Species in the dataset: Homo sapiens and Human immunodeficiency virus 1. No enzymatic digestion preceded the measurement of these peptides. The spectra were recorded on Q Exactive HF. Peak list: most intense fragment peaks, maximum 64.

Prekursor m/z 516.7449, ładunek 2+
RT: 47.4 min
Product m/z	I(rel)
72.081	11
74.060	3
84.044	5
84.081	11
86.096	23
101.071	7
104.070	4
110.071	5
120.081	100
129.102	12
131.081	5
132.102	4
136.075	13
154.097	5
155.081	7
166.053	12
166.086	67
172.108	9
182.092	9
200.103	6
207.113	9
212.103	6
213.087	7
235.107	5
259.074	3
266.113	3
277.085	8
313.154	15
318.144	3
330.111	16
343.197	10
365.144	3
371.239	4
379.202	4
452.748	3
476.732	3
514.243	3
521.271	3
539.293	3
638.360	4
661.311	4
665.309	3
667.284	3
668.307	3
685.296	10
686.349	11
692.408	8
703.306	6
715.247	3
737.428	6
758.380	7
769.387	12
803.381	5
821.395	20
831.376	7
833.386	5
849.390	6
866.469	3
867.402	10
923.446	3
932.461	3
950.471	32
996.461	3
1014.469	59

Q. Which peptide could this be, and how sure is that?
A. QAM(+15.99)GKTSFF, secure

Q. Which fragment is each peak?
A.
120.08 imm(F)
166.09 y1
330.11 b3-NH3
313.15 y2
769.39 y7-CH4SO
84.08 imm(K-NH3)
686.35 y6
867.40 b8
182.09 b2-H2O
172.11 a2
207.11 int(SF-CO)
101.07 a1
200.10 b2
703.31 b7-NH3
849.39 b8-H2O
84.04 imm(Q-NH3)
235.11 int(SF)
833.39 y7
74.06 imm(T)
514.24 b5-H2O

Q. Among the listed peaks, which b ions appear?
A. b2 and b8.